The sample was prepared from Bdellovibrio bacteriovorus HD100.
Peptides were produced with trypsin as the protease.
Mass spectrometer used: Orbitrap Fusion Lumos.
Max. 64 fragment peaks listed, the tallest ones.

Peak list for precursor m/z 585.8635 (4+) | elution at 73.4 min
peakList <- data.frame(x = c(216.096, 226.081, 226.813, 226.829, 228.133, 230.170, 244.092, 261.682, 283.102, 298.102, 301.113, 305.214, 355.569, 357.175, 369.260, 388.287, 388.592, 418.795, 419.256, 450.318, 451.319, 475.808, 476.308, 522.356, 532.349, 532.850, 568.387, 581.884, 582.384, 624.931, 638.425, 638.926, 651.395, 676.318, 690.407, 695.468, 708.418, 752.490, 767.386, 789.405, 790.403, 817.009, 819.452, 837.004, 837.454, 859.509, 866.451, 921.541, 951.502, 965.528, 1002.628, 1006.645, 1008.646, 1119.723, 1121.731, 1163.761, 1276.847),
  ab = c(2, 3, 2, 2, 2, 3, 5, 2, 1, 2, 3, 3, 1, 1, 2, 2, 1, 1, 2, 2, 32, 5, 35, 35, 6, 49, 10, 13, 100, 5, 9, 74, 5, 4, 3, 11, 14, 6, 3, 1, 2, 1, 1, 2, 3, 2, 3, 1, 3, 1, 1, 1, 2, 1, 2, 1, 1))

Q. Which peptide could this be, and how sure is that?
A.
- (tmtpro)-K(tmtpro)VDLVLINEGEAK(tmtpro): 99%

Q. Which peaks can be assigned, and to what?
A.
| m/z | ion |
|---|---|
| 216.096 | NE-CO internal |
| 226.081 | NE-H2O internal |
| 228.133 | IN internal |
| 244.092 | NE internal |
| 261.682 | y2++ |
| 283.102 | NEG-H2O internal |
| 301.113 | NEG internal |
| 305.214 | tag ion |
| 357.175 | INE internal |
| 369.260 | b1++ |
| 418.795 | b2++ |
| 451.319 | y1 |
| 476.308 | b3++ |
| 522.356 | y2 |
| 532.850 | b4++ |
| 582.384 | b5++ |
| 638.926 | b6++ |
| 651.395 | y3 |
| 690.407 | y4-H2O |
| 695.468 | b7++ |
| 708.418 | y4 |
| 752.490 | b8++ |
| 817.009 | b9++ |
| 819.452 | y5-H2O |
| 837.004 | b10-NH3++ |
| 837.454 | y5 |
| 951.502 | y6 |
| 1163.761 | b5 |
| 1276.847 | b6 |

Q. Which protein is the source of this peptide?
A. Carbohydrate kinase, PfkB family (pfkB, Q6MPV6), residues 164 to 176.

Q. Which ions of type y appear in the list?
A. y1, y2, y3, y4, y5 and y6.

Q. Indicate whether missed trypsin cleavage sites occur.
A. 1, C-terminal to K1.

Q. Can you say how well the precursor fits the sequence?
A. A theoretical m/z of 585.8634 puts the error at +0.1 ppm.